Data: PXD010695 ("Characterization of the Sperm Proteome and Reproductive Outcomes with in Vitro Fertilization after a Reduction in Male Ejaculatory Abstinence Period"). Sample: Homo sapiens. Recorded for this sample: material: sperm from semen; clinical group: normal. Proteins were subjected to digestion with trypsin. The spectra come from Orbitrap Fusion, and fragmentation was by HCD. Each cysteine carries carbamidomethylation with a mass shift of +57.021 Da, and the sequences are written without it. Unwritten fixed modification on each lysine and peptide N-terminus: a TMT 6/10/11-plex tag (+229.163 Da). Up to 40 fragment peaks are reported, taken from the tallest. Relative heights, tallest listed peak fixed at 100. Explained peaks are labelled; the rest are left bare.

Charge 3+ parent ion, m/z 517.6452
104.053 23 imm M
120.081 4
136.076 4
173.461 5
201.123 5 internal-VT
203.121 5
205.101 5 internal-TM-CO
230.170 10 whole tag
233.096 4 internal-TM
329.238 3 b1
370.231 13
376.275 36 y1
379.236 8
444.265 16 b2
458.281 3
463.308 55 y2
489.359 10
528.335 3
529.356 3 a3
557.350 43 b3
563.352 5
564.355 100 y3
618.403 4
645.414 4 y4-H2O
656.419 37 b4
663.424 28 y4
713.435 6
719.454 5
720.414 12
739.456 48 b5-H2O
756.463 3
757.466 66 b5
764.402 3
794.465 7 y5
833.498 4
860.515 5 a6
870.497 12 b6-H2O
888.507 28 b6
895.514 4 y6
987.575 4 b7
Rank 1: VDLVTMVTSK - 0.99
PTMs: only the fixed ones; Formula: C63[13C]8H125N13[15N]2O20S; Calculated mass: 1549.9155 Da; Intensity explained: 85%; Bond coverage: 9 of 9; Precursor neutral mass: 1549.914 Da
Looks chimeric with: VEVYLTELK [z=3] - b2 at 458.281, y2 at 489.359, y3 at 618.403, y4 at 719.454, b4 at 720.414, b5 at 833.498